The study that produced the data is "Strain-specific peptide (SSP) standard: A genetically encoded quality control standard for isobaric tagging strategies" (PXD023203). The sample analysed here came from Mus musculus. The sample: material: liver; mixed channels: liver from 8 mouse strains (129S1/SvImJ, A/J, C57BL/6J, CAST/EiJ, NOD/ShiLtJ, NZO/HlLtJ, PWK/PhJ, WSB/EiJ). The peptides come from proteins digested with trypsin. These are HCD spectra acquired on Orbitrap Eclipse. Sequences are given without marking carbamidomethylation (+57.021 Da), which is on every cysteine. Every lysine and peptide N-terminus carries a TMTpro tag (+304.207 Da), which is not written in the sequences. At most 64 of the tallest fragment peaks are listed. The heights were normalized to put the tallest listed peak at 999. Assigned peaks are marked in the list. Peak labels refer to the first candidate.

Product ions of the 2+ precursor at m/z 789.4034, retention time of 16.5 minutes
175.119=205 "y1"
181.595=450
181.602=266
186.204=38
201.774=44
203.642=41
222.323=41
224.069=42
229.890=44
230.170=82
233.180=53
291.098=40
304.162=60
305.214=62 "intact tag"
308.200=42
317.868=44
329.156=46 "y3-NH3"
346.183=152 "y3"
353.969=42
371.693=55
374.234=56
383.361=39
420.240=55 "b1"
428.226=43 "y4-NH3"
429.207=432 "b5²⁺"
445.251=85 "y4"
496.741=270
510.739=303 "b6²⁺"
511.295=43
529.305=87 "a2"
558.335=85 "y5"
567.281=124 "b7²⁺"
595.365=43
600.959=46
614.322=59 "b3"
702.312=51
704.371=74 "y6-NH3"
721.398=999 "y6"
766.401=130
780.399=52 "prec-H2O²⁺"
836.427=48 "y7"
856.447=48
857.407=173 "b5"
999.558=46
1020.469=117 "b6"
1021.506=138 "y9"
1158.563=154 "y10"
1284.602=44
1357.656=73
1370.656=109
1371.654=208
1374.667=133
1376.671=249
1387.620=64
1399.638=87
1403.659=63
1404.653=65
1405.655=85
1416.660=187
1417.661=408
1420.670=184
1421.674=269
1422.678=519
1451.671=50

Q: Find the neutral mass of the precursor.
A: (m/z − 1.00728) × 2 = 1576.792 Da.

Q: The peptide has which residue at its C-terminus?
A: That is arginine (R).

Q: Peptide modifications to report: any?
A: Reportable modification: yes; formylation on S1.

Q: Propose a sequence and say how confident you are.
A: S(fo)HGQDYLVGNR
Confidence: fairly confident, 90%

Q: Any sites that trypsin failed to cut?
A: Missed cleavages: none.

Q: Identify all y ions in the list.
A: y1, y3, y4, y5, y6, y7, y9 and y10.

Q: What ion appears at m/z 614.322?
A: m/z 614.322 represents b3, namely the first 3 residues (SHG), charge 1+.

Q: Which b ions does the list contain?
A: b1, b3, b5, b6 and b7.